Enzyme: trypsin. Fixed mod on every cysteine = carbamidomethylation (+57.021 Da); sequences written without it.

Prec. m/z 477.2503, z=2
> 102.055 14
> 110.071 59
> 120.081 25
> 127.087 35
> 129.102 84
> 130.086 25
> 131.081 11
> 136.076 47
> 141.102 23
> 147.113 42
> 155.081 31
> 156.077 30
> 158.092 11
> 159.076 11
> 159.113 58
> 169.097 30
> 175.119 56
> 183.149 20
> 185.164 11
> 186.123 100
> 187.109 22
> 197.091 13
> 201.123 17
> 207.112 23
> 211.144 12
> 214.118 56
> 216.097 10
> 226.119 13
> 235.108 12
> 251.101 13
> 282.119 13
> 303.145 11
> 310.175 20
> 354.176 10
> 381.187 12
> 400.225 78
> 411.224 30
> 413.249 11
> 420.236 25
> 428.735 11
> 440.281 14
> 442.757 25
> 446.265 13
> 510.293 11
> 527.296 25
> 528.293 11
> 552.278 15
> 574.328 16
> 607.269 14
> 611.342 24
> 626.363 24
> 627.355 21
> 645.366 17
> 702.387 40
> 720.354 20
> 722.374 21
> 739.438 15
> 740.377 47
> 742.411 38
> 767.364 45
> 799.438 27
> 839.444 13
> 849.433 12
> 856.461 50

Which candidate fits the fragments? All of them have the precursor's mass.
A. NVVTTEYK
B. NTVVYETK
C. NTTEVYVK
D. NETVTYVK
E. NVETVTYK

Option E, NVETVTYK.

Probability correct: 0.99
What each peak is:
ion	m/z
a2	186.123
y1-18	129.102
b2	214.118
imm(Y)	136.076
y6	740.377
y1	147.113
y3	411.224
y1-17	130.086
y7^2	420.236
y5	611.342
y6-18	722.374
y2	310.175
imm(E)	102.055
b2-17	197.091
y7	839.444
y4	510.293